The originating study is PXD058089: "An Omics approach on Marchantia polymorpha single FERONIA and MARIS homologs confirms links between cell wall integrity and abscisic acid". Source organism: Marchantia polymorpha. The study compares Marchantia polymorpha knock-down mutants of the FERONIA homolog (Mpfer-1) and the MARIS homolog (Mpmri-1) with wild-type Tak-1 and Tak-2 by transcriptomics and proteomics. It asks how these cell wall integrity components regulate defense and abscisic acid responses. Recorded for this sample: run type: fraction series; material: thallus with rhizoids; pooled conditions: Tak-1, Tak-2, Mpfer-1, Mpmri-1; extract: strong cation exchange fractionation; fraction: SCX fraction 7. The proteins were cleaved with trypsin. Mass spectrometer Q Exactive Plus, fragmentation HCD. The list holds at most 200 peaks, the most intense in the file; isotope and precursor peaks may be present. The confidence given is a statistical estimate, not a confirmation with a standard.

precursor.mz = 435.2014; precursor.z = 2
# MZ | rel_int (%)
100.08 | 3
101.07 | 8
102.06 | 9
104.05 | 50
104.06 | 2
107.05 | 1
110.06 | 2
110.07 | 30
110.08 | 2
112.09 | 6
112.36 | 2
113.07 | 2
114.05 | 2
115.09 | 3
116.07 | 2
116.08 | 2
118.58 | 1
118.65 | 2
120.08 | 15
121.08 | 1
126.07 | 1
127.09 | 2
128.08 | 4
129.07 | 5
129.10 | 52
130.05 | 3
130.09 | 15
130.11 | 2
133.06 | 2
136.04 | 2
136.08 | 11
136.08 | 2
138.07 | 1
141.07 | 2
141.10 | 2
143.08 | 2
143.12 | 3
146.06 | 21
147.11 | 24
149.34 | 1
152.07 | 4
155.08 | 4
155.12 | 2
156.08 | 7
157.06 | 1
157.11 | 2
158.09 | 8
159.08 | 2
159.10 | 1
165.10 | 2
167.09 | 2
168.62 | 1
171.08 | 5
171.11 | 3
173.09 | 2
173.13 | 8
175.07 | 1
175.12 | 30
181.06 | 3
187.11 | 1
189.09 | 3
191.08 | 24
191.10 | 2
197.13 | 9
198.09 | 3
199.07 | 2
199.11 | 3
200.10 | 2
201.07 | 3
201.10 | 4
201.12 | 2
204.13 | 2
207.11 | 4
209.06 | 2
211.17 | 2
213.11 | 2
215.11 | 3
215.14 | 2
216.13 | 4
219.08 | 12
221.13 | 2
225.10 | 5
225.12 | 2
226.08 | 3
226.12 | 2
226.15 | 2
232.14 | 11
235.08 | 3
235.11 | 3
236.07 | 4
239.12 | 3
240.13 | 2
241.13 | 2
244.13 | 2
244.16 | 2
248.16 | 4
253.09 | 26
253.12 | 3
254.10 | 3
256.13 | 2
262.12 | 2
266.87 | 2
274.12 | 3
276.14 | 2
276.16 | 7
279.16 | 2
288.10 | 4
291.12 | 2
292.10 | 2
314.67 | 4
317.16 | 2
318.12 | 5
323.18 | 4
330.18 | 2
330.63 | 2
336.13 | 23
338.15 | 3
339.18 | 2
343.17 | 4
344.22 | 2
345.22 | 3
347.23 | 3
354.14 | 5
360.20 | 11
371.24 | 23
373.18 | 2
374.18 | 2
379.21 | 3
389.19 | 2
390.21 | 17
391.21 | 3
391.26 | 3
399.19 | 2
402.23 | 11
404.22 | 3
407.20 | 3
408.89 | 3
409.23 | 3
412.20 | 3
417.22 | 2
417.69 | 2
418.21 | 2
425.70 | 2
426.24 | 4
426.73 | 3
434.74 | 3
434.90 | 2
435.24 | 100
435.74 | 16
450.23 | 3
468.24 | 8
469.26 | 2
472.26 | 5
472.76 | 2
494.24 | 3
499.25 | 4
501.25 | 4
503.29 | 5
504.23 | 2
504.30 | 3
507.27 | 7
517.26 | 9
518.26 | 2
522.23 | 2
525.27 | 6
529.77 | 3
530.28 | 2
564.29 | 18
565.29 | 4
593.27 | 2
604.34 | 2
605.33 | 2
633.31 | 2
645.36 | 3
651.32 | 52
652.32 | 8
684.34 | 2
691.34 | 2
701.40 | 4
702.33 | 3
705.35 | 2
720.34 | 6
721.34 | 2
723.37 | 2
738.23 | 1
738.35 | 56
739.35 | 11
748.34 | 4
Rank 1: MSSGFQGR (confident)
Mods: none; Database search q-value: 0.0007
Annotated peaks: 101.07 -> imm(Q), 104.05 -> imm(M), 112.09 -> imm(R-17), 120.08 -> imm(F), 121.08 -> imm(F) iso1, 157.11 -> y1-18, 158.09 -> y1-17, 175.12 -> y1, 191.08 -> a2, 201.07 -> b2-18, 215.11 -> y2-17, 219.08 -> b2, 232.14 -> y2, 288.10 -> b3-18, 317.16 -> y6-18(2+), 343.17 -> y3-17, 360.20 -> y3, 564.29 -> y5, 565.29 -> y5 iso1, 633.31 -> y6-18, 651.32 -> y6, 720.34 -> y7-18, 721.34 -> y7-18 iso1, 738.35 -> y7, 739.35 -> y7 iso1